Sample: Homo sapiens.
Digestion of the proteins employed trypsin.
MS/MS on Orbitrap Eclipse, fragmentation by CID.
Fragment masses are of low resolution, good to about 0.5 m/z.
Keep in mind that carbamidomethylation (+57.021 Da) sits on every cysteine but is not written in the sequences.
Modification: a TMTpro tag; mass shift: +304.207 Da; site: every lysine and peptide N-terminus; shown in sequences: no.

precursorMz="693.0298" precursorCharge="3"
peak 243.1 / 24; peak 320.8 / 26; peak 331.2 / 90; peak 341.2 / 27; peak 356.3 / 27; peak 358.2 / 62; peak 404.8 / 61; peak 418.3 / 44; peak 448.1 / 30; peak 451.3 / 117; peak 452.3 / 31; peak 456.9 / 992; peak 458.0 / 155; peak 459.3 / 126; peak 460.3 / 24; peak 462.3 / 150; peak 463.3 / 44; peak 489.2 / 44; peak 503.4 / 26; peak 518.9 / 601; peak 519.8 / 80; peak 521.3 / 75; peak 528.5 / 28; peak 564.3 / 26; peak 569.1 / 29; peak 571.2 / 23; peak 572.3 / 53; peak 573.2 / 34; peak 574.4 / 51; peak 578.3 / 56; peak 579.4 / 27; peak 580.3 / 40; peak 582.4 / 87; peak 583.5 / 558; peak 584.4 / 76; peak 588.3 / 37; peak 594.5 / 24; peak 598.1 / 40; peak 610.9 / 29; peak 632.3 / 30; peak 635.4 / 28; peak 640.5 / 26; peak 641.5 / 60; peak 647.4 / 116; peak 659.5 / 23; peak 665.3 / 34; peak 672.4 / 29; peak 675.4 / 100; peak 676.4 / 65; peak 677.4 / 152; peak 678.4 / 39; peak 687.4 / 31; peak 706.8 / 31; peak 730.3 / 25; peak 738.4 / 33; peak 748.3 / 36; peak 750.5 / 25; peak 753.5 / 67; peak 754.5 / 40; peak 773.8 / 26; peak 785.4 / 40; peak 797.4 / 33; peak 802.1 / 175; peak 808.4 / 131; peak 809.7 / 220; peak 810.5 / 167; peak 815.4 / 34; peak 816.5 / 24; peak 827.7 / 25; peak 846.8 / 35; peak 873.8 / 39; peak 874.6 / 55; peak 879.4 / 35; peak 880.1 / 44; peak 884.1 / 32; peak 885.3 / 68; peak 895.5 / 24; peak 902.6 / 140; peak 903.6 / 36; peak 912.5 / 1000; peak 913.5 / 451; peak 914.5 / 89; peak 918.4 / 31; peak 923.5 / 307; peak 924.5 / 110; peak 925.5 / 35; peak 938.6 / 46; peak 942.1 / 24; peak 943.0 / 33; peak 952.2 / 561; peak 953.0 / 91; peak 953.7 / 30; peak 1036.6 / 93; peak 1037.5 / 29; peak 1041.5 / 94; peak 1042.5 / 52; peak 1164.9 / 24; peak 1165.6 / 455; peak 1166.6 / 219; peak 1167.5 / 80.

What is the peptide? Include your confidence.
1. ICVMDLEPQDIQGVR [very high, 99%]

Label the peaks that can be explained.
y3 = 331.2 | b1 = 418.3 | y8²⁺ = 456.9 | y4 = 459.3 | y4 M+1 = 460.3 | b5²⁺ = 462.3 | b6²⁺ = 518.9 | y9²⁺ = 521.3 | y5 = 572.3 | b2 = 578.3 | b2 M+1 = 579.4 | b7²⁺ = 583.5 | y11²⁺ = 635.4 | b3 = 677.4 | b3 M+1 = 678.4 | b4 = 808.4 | b11²⁺ = 809.7 | y7 = 815.4 | b13²⁺ = 902.6 | y8 = 912.5 | y8 M+1 = 913.5 | b5 = 923.5 | b5 M+1 = 924.5 | b14²⁺ = 952.2 | b6 = 1036.6 | b6 M+1 = 1037.5 | y9 = 1041.5 | y9 M+1 = 1042.5 | b7 = 1165.6 | b7 M+1 = 1166.6

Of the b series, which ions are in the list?
b1, b2, b3, b4, b5, b6, b7, b11, b13 and b14.

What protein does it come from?
MAGUK p55 subfamily member 4 (MPP4, Q96JB8), residues 520 to 534.

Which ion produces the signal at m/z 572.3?
For m/z 572.3, the assignment is y5: the last 5 residues (IQGVR), charge 1+.

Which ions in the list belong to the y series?
y3, y4, y5, y7, y8, y9 and y11.